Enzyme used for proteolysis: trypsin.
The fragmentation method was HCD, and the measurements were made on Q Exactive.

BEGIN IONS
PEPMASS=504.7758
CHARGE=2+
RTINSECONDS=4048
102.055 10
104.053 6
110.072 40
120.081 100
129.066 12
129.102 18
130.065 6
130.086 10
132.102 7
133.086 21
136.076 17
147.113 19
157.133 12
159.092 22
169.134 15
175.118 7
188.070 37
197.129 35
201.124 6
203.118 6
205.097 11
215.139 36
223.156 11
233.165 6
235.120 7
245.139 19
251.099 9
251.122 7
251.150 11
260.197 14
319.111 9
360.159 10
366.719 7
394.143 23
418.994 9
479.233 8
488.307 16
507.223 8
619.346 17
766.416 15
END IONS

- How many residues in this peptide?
  Residues: 8.

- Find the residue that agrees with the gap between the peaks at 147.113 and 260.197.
  The match is leucine or isoleucine (L/I): gap 113.084, residue mass 113.084.

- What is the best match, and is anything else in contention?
  EIFMDIIK [99%]

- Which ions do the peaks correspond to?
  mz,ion
120.08,immonium F
215.14,a2
394.14,internal-FMD
147.11,y1
129.10,y1-18
619.35,y5
488.31,y4
766.42,y6
260.20,y2
130.09,y1-17
102.06,a1
360.16,internal-MDI
507.22,internal-IFMD
104.05,immonium M

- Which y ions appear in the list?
  y1, y2, y4, y5 and y6.